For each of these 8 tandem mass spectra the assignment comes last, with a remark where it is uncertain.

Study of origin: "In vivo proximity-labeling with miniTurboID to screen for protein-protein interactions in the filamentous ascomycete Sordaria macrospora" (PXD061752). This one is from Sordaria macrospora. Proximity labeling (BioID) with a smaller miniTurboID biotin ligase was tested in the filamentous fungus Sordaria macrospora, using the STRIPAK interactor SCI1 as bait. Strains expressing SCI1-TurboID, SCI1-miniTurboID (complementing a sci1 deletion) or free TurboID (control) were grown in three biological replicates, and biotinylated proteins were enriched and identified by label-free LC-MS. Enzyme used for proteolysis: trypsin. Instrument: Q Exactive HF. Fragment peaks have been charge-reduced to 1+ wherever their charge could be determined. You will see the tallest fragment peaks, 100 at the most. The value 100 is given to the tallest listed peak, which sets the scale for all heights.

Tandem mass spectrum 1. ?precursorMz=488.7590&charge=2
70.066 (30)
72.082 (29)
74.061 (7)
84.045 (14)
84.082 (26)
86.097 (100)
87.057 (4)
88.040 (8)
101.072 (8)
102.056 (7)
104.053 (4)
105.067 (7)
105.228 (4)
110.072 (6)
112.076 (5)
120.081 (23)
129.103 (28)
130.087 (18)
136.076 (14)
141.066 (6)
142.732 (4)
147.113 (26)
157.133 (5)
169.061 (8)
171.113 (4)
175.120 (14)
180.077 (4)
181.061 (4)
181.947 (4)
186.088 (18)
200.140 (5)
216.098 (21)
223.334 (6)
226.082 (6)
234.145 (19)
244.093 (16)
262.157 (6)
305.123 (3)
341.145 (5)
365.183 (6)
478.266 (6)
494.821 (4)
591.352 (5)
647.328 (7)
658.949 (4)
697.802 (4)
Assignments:
mz,ion
86.097,immonium L/I
129.103,y1-H2O
147.113,y1
84.082,immonium K-NH3
234.145,y2
130.087,y1-NH3
186.088,b2
84.045,immonium E-H2O
169.061,b2-NH3
102.056,immonium E
365.183,y3
478.266,y4
591.352,y5
87.057,immonium N
104.053,immonium M
Peptide matches:
* ANEALIMSK [90%]
Calculated monoisotopic mass: 975.5059 Da

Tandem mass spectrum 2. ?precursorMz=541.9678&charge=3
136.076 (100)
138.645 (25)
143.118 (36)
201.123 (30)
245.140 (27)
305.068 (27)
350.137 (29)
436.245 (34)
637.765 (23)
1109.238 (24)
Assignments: no ion series assigned
Peptide matches: no confident match

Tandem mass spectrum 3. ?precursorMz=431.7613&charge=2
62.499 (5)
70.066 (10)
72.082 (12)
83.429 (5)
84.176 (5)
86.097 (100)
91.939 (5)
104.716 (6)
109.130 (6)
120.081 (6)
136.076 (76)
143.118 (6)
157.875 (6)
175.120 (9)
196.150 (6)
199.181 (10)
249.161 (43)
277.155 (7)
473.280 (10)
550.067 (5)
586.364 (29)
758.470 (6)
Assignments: no ion series assigned
Peptide matches: no confident match

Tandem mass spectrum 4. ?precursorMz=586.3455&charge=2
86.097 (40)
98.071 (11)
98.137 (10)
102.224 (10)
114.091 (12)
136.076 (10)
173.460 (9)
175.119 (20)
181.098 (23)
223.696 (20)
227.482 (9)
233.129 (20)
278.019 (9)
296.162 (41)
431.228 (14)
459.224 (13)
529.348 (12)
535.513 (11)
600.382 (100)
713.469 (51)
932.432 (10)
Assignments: no ion series assigned
Peptide matches: unidentified

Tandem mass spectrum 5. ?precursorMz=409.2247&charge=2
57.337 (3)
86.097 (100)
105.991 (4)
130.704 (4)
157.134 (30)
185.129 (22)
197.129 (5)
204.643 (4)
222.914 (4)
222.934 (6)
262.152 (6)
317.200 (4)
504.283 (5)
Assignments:
mz,ion
86.097,immonium L/I
157.134,a2
185.129,b2
262.152,y2
504.283,y4
Peptide matches:
* LAELESR [50%]
* anything else [50%]

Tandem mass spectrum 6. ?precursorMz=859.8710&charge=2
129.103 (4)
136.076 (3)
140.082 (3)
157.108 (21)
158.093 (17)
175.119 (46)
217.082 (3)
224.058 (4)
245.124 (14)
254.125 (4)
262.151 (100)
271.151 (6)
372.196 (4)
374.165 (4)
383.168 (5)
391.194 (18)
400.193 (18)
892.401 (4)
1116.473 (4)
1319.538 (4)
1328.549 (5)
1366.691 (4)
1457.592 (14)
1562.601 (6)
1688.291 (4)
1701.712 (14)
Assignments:
mz,ion
262.151,y2
175.119,y1
157.108,y1-H2O
391.194,y3
400.193,b3
158.093,y1-NH3
245.124,y2-NH3
1457.592,b13
271.151,b2
383.168,b3-NH3
1328.549,b12
1319.538,y12
372.196,a3
254.125,b2-NH3
374.165,y3-NH3
217.082,SE internal
136.076,immonium Y
Peptide matches:
* RNEFGSSNYGSEESR [90%]
Calculated monoisotopic mass: 1717.7292 Da

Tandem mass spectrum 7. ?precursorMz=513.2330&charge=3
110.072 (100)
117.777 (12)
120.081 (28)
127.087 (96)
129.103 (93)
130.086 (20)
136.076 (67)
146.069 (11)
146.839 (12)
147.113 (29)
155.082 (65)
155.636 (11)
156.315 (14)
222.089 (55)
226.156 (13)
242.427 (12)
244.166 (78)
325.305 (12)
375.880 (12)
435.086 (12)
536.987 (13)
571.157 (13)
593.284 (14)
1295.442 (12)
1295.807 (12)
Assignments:
mz,ion
110.072,immonium H
127.087,a2
129.103,y1-H2O
244.166,y2
136.076,immonium Y
155.082,b2
147.113,y1
130.086,y1-NH3
593.284,y5
226.156,y2-H2O
Peptide matches:
* GPIHC[+57.0215]HNEADYPK [90%]
Calculated monoisotopic mass: 1536.6780 Da

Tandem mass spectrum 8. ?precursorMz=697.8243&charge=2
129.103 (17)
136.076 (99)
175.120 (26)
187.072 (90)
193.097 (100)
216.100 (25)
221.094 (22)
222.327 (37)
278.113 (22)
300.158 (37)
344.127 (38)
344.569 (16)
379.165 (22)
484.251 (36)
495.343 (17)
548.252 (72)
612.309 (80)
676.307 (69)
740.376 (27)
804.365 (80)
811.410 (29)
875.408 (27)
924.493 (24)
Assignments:
mz,ion
193.097,a2
136.076,immonium Y
187.072,GE internal
804.365,y7
612.309,y6-CH4SO
548.252,y4
676.307,y6
300.158,GEL internal
484.251,y4-CH4SO
811.410,y8-CH4SO
740.376,y7-CH4SO
875.408,y8
175.120,y1
924.493,y9-CH4SO
221.094,b2
278.113,b3
Peptide matches:
* GYGELAQGAPM[+15.9949]ER [99%]
Calculated monoisotopic mass: 1393.6296 Da